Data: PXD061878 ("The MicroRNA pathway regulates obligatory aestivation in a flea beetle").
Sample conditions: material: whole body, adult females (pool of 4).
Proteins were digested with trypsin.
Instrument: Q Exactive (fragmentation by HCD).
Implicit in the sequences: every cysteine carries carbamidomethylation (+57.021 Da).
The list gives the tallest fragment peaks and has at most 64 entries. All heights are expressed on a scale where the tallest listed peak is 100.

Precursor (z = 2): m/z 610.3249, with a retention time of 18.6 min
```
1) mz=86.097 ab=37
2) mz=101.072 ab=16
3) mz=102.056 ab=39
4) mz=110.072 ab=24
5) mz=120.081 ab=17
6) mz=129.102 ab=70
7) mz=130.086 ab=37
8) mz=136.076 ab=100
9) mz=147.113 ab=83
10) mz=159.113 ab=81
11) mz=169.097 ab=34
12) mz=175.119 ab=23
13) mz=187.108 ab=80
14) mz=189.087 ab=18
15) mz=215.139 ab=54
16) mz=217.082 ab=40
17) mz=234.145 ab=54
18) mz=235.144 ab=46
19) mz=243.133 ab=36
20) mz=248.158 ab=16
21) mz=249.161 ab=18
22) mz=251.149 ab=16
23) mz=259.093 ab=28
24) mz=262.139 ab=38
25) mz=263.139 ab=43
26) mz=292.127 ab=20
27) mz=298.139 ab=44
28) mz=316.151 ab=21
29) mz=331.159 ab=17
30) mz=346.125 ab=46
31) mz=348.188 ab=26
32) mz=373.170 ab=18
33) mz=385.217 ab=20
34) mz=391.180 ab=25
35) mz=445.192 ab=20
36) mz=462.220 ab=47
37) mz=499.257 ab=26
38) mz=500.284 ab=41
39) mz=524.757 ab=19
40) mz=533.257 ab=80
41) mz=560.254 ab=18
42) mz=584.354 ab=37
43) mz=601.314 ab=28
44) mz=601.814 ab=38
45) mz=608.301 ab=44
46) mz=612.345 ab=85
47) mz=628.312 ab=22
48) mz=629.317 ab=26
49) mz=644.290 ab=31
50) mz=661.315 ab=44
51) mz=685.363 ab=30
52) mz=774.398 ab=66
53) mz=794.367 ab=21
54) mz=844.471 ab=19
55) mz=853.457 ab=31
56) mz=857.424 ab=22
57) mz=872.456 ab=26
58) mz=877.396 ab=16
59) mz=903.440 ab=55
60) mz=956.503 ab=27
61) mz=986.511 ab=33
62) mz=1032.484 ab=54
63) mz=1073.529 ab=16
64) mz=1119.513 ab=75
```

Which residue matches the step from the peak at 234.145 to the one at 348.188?
With a residue mass of 114.043, asparagine (N) matches the gap of 114.043.

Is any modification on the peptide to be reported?
No, there is none to report.

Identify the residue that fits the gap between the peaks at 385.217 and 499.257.
Measured gap 114.040 versus residue mass 114.043: a match to asparagine (N).

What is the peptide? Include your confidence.
RIDNIPYNSK - 0.99

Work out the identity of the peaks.
136.08 → imm(Y)
612.35 → b5
147.11 → y1
129.10 → y1-H2O
234.15 → y2
608.30 → y5
601.81 → precursor-NH3²⁺
130.09 → y1-NH3
86.10 → imm(L/I)
584.35 → a5
986.51 → b8
601.31 → precursor-H2O²⁺
348.19 → y3
872.46 → b7
499.26 → b4
385.22 → b3
331.16 → y3-NH3
1073.53 → b9
Apparently also in the isolation window: VSEELQAAEDK, 2+, precursor 609.80. Ions: b2 187.11, y2 262.14, b3 316.15, y3 391.18, b4 445.19, y4 462.22, y5 533.26, y6 661.32, y7 774.40, y8 903.44, y9 1032.48, y10 1119.51